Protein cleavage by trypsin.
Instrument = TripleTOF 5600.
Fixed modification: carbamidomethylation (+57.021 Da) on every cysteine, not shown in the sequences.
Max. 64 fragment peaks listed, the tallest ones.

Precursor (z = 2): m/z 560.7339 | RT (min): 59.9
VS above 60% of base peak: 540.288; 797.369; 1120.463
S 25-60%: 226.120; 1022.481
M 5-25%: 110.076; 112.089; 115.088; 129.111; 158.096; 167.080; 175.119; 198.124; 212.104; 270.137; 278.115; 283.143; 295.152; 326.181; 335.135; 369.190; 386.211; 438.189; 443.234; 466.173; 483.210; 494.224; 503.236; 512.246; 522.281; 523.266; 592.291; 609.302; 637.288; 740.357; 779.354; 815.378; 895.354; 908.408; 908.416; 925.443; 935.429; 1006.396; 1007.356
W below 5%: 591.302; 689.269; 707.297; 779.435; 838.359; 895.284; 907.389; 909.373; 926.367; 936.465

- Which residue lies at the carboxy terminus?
  R (arginine).

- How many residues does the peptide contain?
  The peptide has 11 residues.

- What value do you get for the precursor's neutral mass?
  Mass (neutral) 1119.453 Da, computed as (m/z − 1.00728) × 2.

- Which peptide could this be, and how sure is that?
  PQGMS[+79.9663]PGPGGR
Certainty: 99%

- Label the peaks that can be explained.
  immonium R-NH3 at 112.089, y1 at 175.119, a2 at 198.124, internal-GPG at 212.104, b2 at 226.120, b3 at 283.143, y4-NH3 at 369.190, y4 at 386.211, y5 at 443.234, b5-H3PO4 at 483.210, y6-NH3 at 523.266, y6 at 540.288, y7-H3PO4 at 609.302, b7-H3PO4 at 637.288, y7-H2O at 689.269, y7 at 707.297, y8-H3PO4 at 740.357, y9-H3PO4 at 797.369, y9 at 895.354, y10-H3PO4 at 925.443, y10-NH3 at 1006.396, p at 1120.463

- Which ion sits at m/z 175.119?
  Peak m/z 175.119 -> y1: the last residue (R), charge 1+.